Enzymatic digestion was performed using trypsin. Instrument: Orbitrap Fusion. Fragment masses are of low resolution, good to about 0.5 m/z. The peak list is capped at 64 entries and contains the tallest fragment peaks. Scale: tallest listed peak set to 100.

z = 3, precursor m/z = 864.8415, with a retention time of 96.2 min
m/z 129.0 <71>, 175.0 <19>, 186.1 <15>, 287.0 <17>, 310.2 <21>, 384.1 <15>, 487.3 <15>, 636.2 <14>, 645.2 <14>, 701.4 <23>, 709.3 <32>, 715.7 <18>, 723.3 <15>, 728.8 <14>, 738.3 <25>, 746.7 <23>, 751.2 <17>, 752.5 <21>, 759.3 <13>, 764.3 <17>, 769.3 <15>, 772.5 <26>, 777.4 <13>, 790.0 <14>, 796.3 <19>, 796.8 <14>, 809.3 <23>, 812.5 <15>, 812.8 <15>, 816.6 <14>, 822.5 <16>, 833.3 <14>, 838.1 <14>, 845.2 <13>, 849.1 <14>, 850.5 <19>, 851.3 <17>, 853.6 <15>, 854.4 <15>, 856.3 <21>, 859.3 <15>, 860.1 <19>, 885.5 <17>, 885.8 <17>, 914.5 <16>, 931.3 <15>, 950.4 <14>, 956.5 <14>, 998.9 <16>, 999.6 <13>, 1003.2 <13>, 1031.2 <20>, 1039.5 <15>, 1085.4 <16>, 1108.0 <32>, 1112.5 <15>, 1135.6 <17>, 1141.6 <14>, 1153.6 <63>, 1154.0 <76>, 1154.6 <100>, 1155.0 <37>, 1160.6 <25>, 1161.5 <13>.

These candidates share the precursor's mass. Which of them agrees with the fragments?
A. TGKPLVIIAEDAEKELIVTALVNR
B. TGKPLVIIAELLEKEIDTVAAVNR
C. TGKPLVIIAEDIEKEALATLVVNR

Candidate C, TGKPLVIIAEDIEKEALATLVVNR. b and y ions that find a matching peak: 13 for A, 11 for B and 17 for C.

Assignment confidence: confident
Annotated peaks: 175.0 y1, 287.0 b3, 384.1 b4, 487.3 y4, 701.4 y6, 709.3 b7, 728.8 y13++, 772.5 y7, 822.5 b8, 850.5 y15++, 854.4 b16++, 885.5 y8, 885.8 y16++, 956.5 y9, 998.9 y18++, 1085.4 y10, 1154.0 y21++